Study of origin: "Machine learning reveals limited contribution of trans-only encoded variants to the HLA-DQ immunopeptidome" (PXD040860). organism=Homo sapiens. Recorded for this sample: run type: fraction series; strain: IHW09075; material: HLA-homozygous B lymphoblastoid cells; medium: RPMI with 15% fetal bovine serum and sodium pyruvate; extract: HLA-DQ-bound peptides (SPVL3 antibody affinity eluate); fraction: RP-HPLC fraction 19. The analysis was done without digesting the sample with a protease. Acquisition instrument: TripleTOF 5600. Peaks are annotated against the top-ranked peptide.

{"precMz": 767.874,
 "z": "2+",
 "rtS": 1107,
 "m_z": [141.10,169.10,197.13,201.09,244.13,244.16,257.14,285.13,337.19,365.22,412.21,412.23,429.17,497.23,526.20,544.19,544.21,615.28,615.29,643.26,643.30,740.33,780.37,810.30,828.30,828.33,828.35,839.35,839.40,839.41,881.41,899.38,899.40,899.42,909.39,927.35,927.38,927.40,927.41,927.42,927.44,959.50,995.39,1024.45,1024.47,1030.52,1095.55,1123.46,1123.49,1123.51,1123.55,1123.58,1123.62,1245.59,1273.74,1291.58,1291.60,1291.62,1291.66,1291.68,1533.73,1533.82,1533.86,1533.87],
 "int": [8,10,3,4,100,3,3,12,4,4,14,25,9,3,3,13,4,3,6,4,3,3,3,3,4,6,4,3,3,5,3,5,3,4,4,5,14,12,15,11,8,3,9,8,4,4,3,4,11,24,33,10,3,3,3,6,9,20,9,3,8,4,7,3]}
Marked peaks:
ion	m/z
y3+	244.13
y5+	412.23
b2+	285.13
b4+	497.23
b7+	828.33
b8+	927.38
b9+	1024.45
b10+	1123.51
b12+	1291.60
b7-H2O+	810.30
b8-H2O+	909.39
a2+	257.14
a8+	899.40
internal PAPA	337.19
internal PVPA	365.22
internal PDTD	429.17
internal PDTDD	544.19
internal PDTDDV	643.26
Likeliest peptide: FHPDTDDVPVPAPAG
Match confidence: confident
Lower-ranked matches: none in contention
Modifications: none
Chemical formula: C69H99N17O23
Taxon: Homo sapiens
Stretches of unproven order: F1-H2, P3-D4, T5-D7, P11-A12, P13-G15